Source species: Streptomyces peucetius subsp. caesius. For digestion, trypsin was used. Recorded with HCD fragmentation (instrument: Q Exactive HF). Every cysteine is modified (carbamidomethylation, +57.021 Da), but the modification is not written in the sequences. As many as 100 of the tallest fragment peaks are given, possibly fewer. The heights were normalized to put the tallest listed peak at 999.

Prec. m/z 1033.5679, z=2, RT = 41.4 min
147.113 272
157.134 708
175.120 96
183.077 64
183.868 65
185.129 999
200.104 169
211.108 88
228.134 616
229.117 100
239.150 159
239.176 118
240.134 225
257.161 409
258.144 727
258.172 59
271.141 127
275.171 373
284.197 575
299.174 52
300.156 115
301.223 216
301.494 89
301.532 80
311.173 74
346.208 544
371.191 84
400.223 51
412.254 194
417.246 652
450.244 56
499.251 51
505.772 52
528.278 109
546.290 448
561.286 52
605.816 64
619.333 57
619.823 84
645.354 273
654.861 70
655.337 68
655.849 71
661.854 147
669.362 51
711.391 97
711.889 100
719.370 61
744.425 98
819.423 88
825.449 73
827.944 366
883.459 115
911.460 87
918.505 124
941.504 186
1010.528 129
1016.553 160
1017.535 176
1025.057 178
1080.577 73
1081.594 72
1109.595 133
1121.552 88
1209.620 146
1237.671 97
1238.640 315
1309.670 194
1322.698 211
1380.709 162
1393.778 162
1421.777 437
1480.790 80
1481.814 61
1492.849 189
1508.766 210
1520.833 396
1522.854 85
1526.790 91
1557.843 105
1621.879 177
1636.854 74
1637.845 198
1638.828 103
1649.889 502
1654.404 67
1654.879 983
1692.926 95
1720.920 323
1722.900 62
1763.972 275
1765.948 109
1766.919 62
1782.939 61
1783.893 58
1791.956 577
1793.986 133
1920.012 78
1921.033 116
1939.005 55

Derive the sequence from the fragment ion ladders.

At charge 2+, a precursor m/z of 1033.5679 gives a neutral mass of 2065.121 Da.

Beginning at water plus a proton (19.018), read the y ions from the C-terminus:
y1 147.113: +128.095 = K
y2 275.171: +128.058 = Q
y3 346.208: +71.037 = A
y4 417.246: +71.038 = A
y5 546.290: +129.044 = E
y6 645.354: +99.064 = V
y7 744.425: +99.071 = V
y(n) 1557.843: +813.418 = residues left unassigned
y(n) 1654.879: +97.036 = P
y(n) 1782.939: +128.060 = Q
Beyond the last y ion, up to the whole peptide (MH+): 283.19 = residues left unassigned

With a proton (1.007) as the starting point, the b ladder from the N-terminus reads:
b2 185.129: +184.122 = a gap, perhaps A + L/I
b3 284.197: +99.068 = V
b4 412.254: +128.057 = Q
b(n) 1080.577: +668.323 = residues left unassigned
b(n) 1209.620: +129.043 = E
b(n) 1322.698: +113.078 = L/I
b(n) 1421.777: +99.079 = V
b(n) 1520.833: +99.056 = V
b(n) 1649.889: +129.056 = E
b(n) 1720.920: +71.031 = A
b(n) 1791.956: +71.036 = A
b(n) 1920.012: +128.056 = Q
Spacing between the final b ion and MH+ minus water: 128.11 = K

The complement of y 1557.843 lies 571.28 from b 1080.577: residues left unassigned

Together the steps give [184.122 Da]VQP[571.28 Da]ELVVEAAQK, with each open stretch written as its mass. Mass does not tell L from I, so L stands for either.

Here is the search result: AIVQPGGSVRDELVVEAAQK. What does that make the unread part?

- AI: calculated 184.121, observed 184.122
- GGSVRD: calculated 571.271, observed 571.28
Peptide mass: 2065.117 Da (calculated).

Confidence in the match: high
Peak labels: {"y1": 147.11, "a2": 157.13, "b2": 185.13, "internal AQ": 200.10, "internal VE-H2O": 211.11, "internal VQ": 228.13, "internal VE": 229.12, "y2-H2O": 257.16, "y2-NH3": 258.14, "internal AAQ": 271.14, "y2": 275.17, "b3": 284.20, "internal VEA": 300.16, "y3": 346.21, "internal VEAA": 371.19, "y4-NH3": 400.22, "b4": 412.25, "y4": 417.25, "y5-H2O": 528.28, "y5": 546.29, "y6": 645.35, "b13 2+": 661.85, "b14 2+": 711.39, "b14 2+ iso1": 711.89, "y7": 744.43, "y16-NH3 2+": 819.42, "b16 2+": 825.45, "y16 2+": 827.94, "y17-NH3 2+": 883.46, "y18 2+": 941.50, "precursor-NH3 2+": 1025.06, "b11": 1080.58, "b12": 1209.62, "b13": 1322.70, "a14": 1393.78, "b14": 1421.78, "a15": 1492.85, "b15": 1520.83, "y15": 1557.84, "y16-H2O": 1636.85, "y16-NH3": 1637.85, "b16": 1649.89, "y16": 1654.88, "a17": 1692.93, "b17": 1720.92, "a18": 1763.97, "y17": 1782.94, "b18": 1791.96, "b19": 1920.01}